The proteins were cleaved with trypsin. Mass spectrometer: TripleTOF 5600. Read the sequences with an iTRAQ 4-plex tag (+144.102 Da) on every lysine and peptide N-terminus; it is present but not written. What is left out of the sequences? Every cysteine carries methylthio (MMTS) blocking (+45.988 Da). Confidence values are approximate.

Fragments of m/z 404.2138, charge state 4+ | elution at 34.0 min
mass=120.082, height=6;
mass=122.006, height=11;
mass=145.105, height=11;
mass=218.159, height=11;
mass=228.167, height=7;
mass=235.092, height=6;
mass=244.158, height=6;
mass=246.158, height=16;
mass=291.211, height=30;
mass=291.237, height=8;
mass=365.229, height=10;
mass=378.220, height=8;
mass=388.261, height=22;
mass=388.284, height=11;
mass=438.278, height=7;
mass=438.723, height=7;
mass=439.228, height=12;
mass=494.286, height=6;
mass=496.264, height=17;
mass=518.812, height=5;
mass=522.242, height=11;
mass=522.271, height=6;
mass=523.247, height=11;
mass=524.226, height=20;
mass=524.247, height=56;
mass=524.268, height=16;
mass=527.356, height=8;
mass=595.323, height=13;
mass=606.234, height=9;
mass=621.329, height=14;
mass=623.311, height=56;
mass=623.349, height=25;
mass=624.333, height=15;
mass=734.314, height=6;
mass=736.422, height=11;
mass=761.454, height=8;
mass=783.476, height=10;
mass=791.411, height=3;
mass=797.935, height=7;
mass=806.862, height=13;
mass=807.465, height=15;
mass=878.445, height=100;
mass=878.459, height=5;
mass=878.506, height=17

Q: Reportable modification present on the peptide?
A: No reportable modification.

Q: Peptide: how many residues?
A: 11 residues in total.

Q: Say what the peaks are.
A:
  218.159 a1
  246.158 b1
  291.211 y1
  365.229 y5++
  388.261 y2
  496.264 y7++
  524.247 b3
  623.311 b4
  878.445 y6

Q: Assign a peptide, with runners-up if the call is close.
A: TYDVICANRPK (prob. 0.99)